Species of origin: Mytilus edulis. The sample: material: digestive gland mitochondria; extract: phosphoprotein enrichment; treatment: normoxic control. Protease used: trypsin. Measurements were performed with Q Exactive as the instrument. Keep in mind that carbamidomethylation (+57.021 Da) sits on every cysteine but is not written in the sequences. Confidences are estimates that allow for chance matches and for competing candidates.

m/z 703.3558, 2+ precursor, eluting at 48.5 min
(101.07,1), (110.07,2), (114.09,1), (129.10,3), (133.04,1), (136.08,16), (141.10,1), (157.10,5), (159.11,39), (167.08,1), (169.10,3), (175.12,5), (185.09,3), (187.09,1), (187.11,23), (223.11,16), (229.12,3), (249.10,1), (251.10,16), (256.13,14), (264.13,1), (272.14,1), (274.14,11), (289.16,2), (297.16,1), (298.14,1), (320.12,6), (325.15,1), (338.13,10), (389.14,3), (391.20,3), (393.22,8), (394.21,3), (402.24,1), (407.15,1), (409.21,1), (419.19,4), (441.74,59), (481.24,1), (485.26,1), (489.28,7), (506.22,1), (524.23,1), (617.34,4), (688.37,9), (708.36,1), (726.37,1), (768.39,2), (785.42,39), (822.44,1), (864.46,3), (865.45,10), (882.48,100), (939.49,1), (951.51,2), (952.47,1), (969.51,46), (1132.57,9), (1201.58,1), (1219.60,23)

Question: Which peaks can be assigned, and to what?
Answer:
101.07 → immonium Q
136.08 → immonium Y
157.10 → internal SP-CO
159.11 → a2
167.08 → internal SP-H2O
169.10 → b2-H2O
175.12 → y1
185.09 → internal SP
187.11 → b2
223.11 → internal SY-CO
251.10 → internal SY
256.13 → b3-H2O
272.14 → y2-NH3
274.14 → b3
289.16 → y2
297.16 → internal PAQ
320.12 → internal SYS-H2O
338.13 → internal SYS
393.22 → y7²⁺
394.21 → internal PPAQ
402.24 → y3
419.19 → b4-H2O
441.74 → y8²⁺
481.24 → internal PPAQS
485.26 → y9²⁺
489.28 → y4
506.22 → b5-H2O
524.23 → b5
617.34 → y5
688.37 → y6
768.39 → y7-NH3
785.42 → y7
864.46 → y8-H2O
865.45 → y8-NH3
882.48 → y8
952.47 → y9-NH3
969.51 → y9
1132.57 → y10
1219.60 → y11

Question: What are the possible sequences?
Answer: SVSYSPPAQSINR (very high, 99%)

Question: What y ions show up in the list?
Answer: y1, y2, y3, y4, y5, y6, y7, y8, y9, y10 and y11.

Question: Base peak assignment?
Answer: m/z 882.48 is labelled y8, which refers to the last 8 residues (PPAQSINR), charge 1+.

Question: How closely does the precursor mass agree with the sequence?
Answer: That is an error of -1.9 ppm, since the calculated m/z is 703.3571.

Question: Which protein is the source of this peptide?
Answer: ABC-type glutathione-S-conjugate transporter (MEDL_58074, A0A8S3UR05), residues 184 to 196 (not unique: other genes encoding it, 2).